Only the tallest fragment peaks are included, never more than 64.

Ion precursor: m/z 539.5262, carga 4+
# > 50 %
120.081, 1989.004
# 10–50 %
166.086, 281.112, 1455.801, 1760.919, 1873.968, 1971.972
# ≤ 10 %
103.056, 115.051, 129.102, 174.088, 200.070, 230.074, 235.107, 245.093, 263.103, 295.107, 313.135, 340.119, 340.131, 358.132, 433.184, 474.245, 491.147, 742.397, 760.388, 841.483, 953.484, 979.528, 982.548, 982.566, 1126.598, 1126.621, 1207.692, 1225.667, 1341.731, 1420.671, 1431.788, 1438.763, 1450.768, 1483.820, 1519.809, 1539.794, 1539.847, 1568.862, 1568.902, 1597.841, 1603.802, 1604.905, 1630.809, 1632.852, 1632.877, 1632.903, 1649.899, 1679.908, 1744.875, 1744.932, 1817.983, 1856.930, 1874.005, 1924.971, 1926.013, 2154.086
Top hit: NSKFHRVIKDFM[+15.9949]IQGGDF
Reliability: 90%
Modified residues: oxidation on M12
Matched intensity: 44%
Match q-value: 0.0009
Protein match: Peptidyl-prolyl cis-trans isomerase B (PPIB, P23284)
Residues: 90-107
Taxon: Homo sapiens
Observed mass: 2154.076 Da
Order not fixed by the main ion series: N1-I8, K9-D10, F11-M12
Peak identities: 120.081: imm F, 166.086: y1, 174.088: a2, 230.074: int GGD, 263.103: y2-H2O, 281.112: y2, 358.132: int QGGD, 760.388: b12++, 982.566: b8, 1207.692: b10-H2O, 1225.667: b10, 1455.801: b12-CH4SO, 1519.809: b12, 1568.862: b13-CH4SO, 1632.877: b13, 1760.919: b14, 1817.983: b15, 1856.930: b16-H2O, 1926.013: b17-CH4SO, 1971.972: b17-H2O

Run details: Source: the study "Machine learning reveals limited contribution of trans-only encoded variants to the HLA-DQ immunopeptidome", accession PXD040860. The sample was sourced from Homo sapiens. Sample details: run type: fraction series; strain: IHW09063; material: HLA-homozygous B lymphoblastoid cells; medium: RPMI with 15% fetal bovine serum and sodium pyruvate; extract: HLA-DQ-bound peptides (SPVL3 antibody affinity eluate); fraction: RP-HPLC fraction 23. The peptides were analyzed without enzymatic digestion. Mass spectrometer: TripleTOF 5600.